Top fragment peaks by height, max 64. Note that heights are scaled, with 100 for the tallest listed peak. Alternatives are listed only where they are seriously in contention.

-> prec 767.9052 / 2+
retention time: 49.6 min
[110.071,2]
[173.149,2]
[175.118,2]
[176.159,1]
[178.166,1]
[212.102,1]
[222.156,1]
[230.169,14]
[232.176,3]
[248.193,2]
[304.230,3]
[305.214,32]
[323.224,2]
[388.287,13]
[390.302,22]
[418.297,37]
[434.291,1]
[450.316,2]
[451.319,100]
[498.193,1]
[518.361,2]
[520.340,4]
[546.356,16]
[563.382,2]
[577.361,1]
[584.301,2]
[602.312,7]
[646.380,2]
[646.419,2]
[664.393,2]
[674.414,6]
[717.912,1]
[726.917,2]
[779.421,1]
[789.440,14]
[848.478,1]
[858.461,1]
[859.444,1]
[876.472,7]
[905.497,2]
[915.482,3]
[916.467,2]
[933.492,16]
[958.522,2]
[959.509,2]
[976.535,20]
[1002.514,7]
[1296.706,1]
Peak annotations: 451.319 -> y1; 602.312 -> y2; 418.297 -> b1; 546.356 -> b2; 674.414 -> b3; 789.440 -> b4; 876.472 -> b5; 933.492 -> b6; 434.291 -> y1-NH3; 584.301 -> y2-H2O; 858.461 -> b5-H2O; 859.444 -> b5-NH3; 915.482 -> b6-H2O; 916.467 -> b6-NH3; 390.302 -> a1; 518.361 -> a2; 646.419 -> a3; 848.478 -> a5; 905.497 -> a6; 305.214 -> cleaved tag
Ranking: {"[+304.2071]-IQQDSGC[+47.9847]K[+304.2071]": "90%"}
Chemical formula: C50[13C]14H109N13[15N]4O23S; Calculated mass: 1533.7954 Da; Precursor mass error: +0.3 ppm; Order not fixed by the main ion series: none

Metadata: Biological source: Mus musculus. Sample details: material: chondrocytes; extract: total protein (unenriched); fraction: 12. Proteins were proteolysed with trypsin. Instrument: Orbitrap Fusion Lumos.